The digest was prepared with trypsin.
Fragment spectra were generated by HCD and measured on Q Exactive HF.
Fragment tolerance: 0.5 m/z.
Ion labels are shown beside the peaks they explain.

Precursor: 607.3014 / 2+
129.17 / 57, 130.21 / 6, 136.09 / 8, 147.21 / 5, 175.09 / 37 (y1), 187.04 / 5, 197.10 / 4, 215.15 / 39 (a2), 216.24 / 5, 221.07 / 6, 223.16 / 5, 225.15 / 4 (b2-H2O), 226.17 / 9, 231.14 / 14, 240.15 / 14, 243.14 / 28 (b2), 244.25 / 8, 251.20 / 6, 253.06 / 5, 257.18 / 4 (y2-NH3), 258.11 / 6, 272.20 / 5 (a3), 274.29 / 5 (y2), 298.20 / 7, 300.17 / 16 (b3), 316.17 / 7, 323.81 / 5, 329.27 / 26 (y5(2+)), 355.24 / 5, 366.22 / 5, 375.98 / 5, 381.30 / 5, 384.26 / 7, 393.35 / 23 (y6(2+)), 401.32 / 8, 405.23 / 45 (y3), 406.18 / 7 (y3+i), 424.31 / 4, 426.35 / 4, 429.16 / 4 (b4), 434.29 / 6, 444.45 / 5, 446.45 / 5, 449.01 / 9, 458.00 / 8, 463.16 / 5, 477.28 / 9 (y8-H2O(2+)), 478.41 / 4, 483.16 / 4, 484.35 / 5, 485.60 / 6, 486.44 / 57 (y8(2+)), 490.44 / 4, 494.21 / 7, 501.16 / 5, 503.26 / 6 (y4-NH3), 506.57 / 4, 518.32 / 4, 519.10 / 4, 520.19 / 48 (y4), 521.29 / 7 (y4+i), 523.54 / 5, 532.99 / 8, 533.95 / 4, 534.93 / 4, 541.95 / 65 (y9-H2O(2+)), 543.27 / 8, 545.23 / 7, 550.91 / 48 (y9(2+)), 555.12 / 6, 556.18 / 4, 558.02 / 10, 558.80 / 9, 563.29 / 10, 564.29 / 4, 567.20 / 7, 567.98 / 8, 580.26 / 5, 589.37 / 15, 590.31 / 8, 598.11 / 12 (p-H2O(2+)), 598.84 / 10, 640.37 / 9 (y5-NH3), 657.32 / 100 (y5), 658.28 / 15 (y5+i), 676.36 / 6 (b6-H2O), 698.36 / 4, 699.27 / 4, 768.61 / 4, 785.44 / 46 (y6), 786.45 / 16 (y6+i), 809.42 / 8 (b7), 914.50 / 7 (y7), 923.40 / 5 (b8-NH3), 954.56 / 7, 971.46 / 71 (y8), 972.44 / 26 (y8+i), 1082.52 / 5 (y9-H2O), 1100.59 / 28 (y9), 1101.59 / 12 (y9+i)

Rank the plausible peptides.
IEGEKHDMVR, 99%